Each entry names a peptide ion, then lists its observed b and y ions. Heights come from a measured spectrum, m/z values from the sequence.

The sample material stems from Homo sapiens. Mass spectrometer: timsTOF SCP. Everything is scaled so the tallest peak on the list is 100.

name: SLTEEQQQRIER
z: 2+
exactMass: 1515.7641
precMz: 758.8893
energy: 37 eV
mz_array: [417.246,431.214,573.347,816.373,1086.565,1213.617,1342.660]
intensity_array: [48,55,100,50,58,70,50]
ann: ["y3","b4","y4","b7","y8","b10","b11"]

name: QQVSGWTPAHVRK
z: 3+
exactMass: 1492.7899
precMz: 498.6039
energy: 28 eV
mz_array: [270.174,354.219,402.282,443.225,539.341,569.809,610.378,707.431,808.479]
intensity_array: [100,72,53,38,37,81,33,96,51]
ann: ["y4++","y6++","y3","b4","y4","y10++","y5","y6","y7"]

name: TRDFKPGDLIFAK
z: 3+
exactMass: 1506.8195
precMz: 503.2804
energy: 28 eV
mz_array: [324.677,365.218,373.183,373.203,430.747,459.227,478.302,515.769,520.251,572.311,591.386,648.346,706.413,763.435,860.488,917.448]
intensity_array: [91,62,61,55,74,100,67,57,40,28,52,72,61,33,49,26]
ann: ["b5++","y3","b3","b6++","y8++","b8++","y4","b9++","b4","b10++","y5","b5","y6","y7","y8","b8"]

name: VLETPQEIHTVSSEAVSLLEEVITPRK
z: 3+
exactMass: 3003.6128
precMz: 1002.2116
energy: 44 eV
mz_array: [303.214,342.202,400.267,443.250,501.314,542.822,614.398,692.414,713.467,775.888,792.454,811.407,842.509,860.941,879.486,910.488,929.020,960.999,971.552,1017.541,1048.073,1084.636,1146.584,1281.692,1284.752]
intensity_array: [90,20,87,29,54,83,62,89,91,62,26,87,63,52,76,44,100,67,50,71,69,10,69,45,24]
ann: ["y2","b3","y3","b4","y4","y9++","y5","y12++","y6","b14++","y14++","b15++","y7","b16++","y16++","b8","y17++","b18++","y8","b19++","y19++","y9","b21++","y23++","y11"]

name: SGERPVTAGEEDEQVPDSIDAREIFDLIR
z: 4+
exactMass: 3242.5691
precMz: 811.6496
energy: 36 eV
mz_array: [399.709,430.204,516.314,566.827,614.776,626.326,663.382,679.297,724.399,743.326,781.912,792.860,798.410,830.439,855.432,879.973,944.002,1113.517]
intensity_array: [74,79,74,84,6,45,74,81,67,59,61,98,68,85,47,100,54,44]
ann: ["b8++","b4","y4","y9++","b12++","b6","y5","b13++","y12++","b14++","y13++","b15++","b8","y14++","b9","y15++","y16++","b11"]

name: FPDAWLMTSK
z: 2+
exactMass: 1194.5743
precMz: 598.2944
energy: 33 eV
mz_array: [245.128,431.193,466.233,579.317,765.396,836.433,951.460,962.444,1048.513]
intensity_array: [64,65,27,53,100,40,82,37,35]
ann: ["b2","b4","y4","y5","y6","y7","y8","b8","y9"]

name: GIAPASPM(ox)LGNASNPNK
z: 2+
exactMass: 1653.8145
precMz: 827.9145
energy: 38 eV
mz_array: [358.208,410.240,497.272,559.283,741.360,744.363,914.469,1158.557,1316.626]
intensity_array: [100,47,69,91,58,52,37,50,49]
ann: ["y3","b5","b6","y5","b8","y7","y9","y11","y13"]